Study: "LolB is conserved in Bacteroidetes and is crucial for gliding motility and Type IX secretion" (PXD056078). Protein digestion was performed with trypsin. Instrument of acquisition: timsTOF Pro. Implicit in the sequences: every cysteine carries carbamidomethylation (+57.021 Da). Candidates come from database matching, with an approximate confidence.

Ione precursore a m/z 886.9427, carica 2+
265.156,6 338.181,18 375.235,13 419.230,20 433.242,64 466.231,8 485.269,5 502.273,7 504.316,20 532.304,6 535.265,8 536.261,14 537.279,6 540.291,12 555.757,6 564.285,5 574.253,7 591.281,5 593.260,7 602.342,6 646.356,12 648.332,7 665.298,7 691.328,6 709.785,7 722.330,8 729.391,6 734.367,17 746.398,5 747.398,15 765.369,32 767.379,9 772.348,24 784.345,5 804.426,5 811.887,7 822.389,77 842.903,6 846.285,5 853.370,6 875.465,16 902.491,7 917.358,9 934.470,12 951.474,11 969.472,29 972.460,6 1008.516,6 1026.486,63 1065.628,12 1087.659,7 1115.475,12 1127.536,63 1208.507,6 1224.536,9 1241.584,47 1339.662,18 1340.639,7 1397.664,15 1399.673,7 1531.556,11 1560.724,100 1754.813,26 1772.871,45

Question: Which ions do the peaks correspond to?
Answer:
338.18,y2 +YR
537.28,y4 +AQ
765.37,y6 +PM
822.39,y7 +G
969.47,y8 +F
1026.49,y9 +G
1127.54,y10 +T
1241.58,y11 +N
1340.64,y12 +V
1397.66,y13 +G
1560.72,y14 +Y
433.24,b4
532.30,b5 +V
646.36,b6 +N
747.40,b7 +T
804.43,b8 +G
1008.52,b10 +FG
555.76,y10-NH3^2
1224.54,y11-NH3
772.35,y14-NH3^2
729.39,b7-H2O
934.47,b9-NH3
504.32,a5
1772.87,prec

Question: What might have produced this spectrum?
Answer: VIYGVNTGFGPMAQYR
Confidence in the match: secure